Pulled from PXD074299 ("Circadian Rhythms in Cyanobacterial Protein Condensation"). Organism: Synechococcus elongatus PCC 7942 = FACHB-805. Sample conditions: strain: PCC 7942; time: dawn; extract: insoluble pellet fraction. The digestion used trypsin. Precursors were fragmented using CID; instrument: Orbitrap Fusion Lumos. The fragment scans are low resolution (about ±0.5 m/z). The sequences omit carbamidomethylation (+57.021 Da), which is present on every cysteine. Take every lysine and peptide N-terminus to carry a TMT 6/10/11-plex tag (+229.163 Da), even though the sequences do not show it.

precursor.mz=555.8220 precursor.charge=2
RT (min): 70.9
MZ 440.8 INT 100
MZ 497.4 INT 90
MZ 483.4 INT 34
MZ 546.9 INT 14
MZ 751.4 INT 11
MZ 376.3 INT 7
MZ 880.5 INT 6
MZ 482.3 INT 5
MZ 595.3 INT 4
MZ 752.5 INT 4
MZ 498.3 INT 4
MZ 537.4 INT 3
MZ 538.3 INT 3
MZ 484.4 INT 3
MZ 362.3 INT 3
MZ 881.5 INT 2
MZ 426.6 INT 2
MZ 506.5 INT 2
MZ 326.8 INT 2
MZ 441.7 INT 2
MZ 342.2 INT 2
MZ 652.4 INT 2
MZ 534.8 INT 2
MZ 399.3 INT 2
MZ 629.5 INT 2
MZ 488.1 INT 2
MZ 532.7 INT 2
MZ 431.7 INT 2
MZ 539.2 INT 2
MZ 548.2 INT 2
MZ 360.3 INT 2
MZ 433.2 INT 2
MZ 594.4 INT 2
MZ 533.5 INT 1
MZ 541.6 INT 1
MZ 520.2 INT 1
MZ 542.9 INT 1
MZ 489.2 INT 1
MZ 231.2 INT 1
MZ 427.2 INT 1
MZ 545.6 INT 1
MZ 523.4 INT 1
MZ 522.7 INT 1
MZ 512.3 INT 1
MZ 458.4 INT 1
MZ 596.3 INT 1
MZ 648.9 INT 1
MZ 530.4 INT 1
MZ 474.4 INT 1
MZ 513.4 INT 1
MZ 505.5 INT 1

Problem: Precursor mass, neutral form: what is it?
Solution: Mass (neutral) 1109.629 Da, computed as (m/z − 1.00728) × 2.

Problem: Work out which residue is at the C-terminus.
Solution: It is valine (V).

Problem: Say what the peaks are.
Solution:
b4++	326.8
b5++	376.3
b6++	440.8
b2+	482.3
b7++	497.4
precursor-H2O++	546.9
b3+	595.3
b3+ iso1	596.3
b5+	751.4
b5+ iso1	752.5
b6+	880.5
b6+ iso1	881.5

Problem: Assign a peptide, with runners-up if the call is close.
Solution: DHLGVEIV
Confidence: 0.99
Could also be: none close

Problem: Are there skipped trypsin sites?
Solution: None present.

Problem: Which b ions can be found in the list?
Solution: b2, b3, b4, b5, b6 and b7.